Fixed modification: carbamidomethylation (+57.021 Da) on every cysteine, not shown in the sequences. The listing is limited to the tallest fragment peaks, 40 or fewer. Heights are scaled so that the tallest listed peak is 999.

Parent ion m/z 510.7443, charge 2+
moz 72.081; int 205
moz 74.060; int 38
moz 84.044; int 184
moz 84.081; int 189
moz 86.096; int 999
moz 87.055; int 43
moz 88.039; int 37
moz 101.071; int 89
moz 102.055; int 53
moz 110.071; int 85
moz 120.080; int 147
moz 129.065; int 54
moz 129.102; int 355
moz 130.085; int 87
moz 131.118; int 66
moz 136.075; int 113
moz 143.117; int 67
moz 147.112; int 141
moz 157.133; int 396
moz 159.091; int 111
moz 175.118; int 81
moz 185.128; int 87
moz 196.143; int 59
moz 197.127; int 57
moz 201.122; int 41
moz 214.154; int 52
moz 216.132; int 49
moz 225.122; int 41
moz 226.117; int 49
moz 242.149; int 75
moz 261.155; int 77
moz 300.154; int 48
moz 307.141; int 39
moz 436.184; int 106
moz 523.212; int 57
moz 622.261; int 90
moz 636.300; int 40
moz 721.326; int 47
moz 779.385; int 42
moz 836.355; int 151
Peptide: AIDVWCEK
ID confidence: confident
Mods: only the fixed ones; Calculated monoisotopic mass: 1019.4746 Da; Error: -0.6 ppm; Share of listed intensity explained: 69%; Precursor neutral mass: 1019.474 Da
Peak labels: 147.11: y(1), 436.18: y(3), 622.26: y(4), 721.33: y(5), 836.36: y(6), 185.13: b(2), 300.15: b(3), 129.10: y(1)-H2O, 130.09: y(1)-NH3, 157.13: a(2), 72.08: V immonium, 84.04: E-H2O immonium, 84.08: K-NH3 immonium, 86.10: L/I immonium, 88.04: D immonium, 102.06: E immonium, 159.09: W immonium

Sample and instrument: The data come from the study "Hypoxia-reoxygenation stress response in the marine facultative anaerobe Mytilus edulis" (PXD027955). The sample was sourced from Mytilus edulis. Sample details: material: digestive gland mitochondria; extract: phosphoprotein enrichment; treatment: normoxic control. The proteins underwent trypsin digestion. The mass spectrometer was Q Exactive.